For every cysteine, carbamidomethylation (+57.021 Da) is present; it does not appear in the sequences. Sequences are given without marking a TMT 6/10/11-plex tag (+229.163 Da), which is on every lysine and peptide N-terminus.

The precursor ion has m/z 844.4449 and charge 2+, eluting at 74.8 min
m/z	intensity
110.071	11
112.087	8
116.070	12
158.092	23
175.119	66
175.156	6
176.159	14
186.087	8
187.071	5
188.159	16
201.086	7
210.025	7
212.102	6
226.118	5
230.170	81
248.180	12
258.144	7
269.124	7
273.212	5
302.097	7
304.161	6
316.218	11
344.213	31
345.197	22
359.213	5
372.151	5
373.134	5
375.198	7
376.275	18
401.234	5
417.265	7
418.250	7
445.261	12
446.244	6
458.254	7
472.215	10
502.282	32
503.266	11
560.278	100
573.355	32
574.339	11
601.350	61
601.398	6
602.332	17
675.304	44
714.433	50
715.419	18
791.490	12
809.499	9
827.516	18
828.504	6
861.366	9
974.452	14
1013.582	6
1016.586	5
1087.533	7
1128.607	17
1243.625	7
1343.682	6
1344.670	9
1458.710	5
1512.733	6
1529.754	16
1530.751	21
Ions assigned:
mz,ion
175.119,y1 +R
304.161,y2 +E
375.198,y3 +A
560.278,y5 +AN
675.304,y6 +D
861.366,y8 +AN[+0.9840]
974.452,y9 +L
1087.533,y10 +I
1243.625,y12 +GV
1344.670,y13 +T
344.213,b1 +N
445.261,b2 +T
502.282,b3 +G
601.350,b4 +V
714.433,b5 +I
827.516,b6 +L
1013.582,b8 +AN[+0.9840]
1128.607,b9 +D
158.092,y1-NH3
472.215,y4-NH3
316.218,a1
417.265,a2
573.355,a4
186.087,internal AN
187.071,internal AN[+0.9840]
201.086,internal AE
258.144,internal TGV
302.097,internal AN[+0.9840]D
372.151,internal DANA
373.134,internal AN[+0.9840]DA
112.087,immonium R-NH3
230.170,tag ion
Proposed sequence: NTGVILAN[+0.9840]DANAER (confidence 99%)
Elemental formula: C67[13C]4H119N20[15N]O26 | Calculated monoisotopic mass: 1686.8740 Da | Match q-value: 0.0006 | Source protein: 28S rRNA (cytosine(4447)-C(5))-methyltransferase (NOP2, P46087) | Position in protein: 408-421 | Organism: Homo sapiens | Measured neutral mass: 1686.875 Da

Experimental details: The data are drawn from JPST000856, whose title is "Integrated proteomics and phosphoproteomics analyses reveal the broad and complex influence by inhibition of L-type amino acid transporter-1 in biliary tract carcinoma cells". The sample was prepared from Homo sapiens. The sample: strain: KKU-213; material: biliary tract cancer cells; extract: whole proteome. For digestion, trypsin was used. Note that the instrument was Q Exactive.